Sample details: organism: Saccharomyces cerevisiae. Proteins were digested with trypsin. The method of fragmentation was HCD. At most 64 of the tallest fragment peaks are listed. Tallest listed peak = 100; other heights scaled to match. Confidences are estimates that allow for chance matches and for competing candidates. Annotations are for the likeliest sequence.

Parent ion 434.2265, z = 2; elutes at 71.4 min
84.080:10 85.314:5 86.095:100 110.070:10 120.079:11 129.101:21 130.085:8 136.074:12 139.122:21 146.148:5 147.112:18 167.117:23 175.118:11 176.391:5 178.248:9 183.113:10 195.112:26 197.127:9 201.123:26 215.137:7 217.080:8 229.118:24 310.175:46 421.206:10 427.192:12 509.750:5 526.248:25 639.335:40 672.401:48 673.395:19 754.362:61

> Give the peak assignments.
147.112 -> y1 +K, 310.175 -> y2 +Y, 526.248 -> y4 +SE, 639.335 -> y5 +L, 754.362 -> y6 +D, 229.118 -> b2 +ID, 129.101 -> y1-H2O, 130.085 -> y1-NH3, 421.206 -> y3-H2O, 201.123 -> a2, 217.080 -> int. SE, 84.080 -> Imm-K-NH3, 86.095 -> Imm-L/I, 136.074 -> Imm-Y

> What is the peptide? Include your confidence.
  IDLSEYK [0.98]

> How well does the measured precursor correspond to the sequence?
The theoretical value, m/z 434.2266, yields a relative error of -0.1 ppm.

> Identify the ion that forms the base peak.
The peak at m/z 86.095 is assigned to Imm-L/I, which represents the immonium ion of leucine or isoleucine.

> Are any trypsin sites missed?
Zero.

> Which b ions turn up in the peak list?
b2.